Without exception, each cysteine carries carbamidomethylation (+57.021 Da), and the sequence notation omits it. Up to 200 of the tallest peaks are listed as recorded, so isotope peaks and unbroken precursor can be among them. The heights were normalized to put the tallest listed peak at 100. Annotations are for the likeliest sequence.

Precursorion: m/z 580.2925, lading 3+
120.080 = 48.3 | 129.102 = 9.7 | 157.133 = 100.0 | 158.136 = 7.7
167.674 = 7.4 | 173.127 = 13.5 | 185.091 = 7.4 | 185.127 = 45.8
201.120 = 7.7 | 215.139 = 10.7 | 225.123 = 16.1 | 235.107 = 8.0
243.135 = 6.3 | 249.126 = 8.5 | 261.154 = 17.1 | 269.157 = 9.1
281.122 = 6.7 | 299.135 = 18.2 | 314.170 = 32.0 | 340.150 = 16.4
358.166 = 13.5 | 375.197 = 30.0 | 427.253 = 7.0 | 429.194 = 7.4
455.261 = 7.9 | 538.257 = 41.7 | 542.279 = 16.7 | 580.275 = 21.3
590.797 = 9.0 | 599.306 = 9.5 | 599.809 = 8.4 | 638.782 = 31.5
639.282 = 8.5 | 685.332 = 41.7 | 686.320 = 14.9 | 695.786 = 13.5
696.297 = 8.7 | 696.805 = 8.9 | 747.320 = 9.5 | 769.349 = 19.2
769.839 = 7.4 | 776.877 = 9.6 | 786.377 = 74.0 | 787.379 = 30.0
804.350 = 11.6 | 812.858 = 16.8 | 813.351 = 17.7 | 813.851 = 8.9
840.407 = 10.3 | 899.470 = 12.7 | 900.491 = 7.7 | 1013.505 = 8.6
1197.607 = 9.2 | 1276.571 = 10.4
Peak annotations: y2 (261.154); y3 (375.197); y4 (538.257); y5 (685.332); y6 (786.377); y7 (899.470); y8 (1013.505); y10 (1197.607); y10^2 (599.306); b2 (185.127); b3 (314.170); b4 (427.253); b5 (542.279); b8 (840.407); y1-H2O (129.102); y3-NH3 (358.166); y6-NH3 (769.349); a2 (157.133); PS internal (185.091); IT internal (215.139); IE-H2O internal (225.123); IE internal (243.135); PSN-H2O internal (281.122); PSN internal (299.135); imm F (120.080); a2 iso1 (158.136); y10^2 iso1 (599.809); y6 iso1 (787.379)
Match: AIELDPSNITFYNNK (very strong)
Chemical formula: C78H119N19O26
Monoisotopic mass: 1737.8574 Da
Mass error: -1.0 ppm
Share of listed intensity explained: 69%
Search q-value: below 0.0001
Species: Caenorhabditis elegans
Residues the ladder does not order: A1-I2, P6-S7, N14-K15

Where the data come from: Origin (species): Caenorhabditis elegans. Experimental condition: material: embryos; treatment: heat stress (26 °C); extract: GFP-Trap immunoprecipitation. Peptides were produced with trypsin as the protease. Acquisition details: instrument Orbitrap Exploris 480, fragmentation HCD.